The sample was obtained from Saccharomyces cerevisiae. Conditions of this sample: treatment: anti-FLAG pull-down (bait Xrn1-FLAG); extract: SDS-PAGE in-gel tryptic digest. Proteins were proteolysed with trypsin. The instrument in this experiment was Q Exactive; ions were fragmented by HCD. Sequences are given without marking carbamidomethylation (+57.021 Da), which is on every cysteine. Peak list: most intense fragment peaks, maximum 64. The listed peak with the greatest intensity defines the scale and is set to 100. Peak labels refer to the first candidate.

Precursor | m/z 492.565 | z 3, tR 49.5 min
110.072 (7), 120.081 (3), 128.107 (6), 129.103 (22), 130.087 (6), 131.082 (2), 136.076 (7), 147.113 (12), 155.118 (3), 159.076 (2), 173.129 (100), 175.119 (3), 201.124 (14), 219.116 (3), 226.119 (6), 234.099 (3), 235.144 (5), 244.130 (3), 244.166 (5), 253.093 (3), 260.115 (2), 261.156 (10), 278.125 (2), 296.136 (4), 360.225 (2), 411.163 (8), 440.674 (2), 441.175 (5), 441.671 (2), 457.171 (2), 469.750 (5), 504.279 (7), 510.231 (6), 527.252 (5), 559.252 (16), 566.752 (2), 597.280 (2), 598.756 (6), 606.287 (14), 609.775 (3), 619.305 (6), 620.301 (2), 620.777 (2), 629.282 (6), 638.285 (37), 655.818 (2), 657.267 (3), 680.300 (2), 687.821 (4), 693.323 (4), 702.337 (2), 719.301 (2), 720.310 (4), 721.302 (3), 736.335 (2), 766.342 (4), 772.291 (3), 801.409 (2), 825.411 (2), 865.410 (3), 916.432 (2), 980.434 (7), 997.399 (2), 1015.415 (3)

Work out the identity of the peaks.
mz,ion
173.129,a(2)
638.285,y(12)^2
129.103,y(1)-H2O
559.252,y(10)^2
201.124,b(2)
606.287,y(12)-CH4SO^2
147.113,y(1)
261.156,y(2)
411.163,int(GTHD)
504.279,y(5)
980.434,y(9)
110.072,imm(H)
629.282,y(12)-H2O^2
619.305,y(6)
130.087,y(1)-NH3
527.252,y(10)-CH4SO^2
766.342,y(7)
296.136,int(GTH)
687.821,y(13)^2
244.130,y(2)-NH3
865.410,y(8)
253.093,int(HD)
609.775,y(11)^2
360.225,y(3)
916.432,y(9)-CH4SO
131.082,y(2)^2
655.818,y(13)-CH4SO^2
159.076,int(GT)
801.409,y(8)-CH4SO
278.125,int(GTH-H2O)

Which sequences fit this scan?
TVGTHDVM[Oxidation]DGSVNK - secure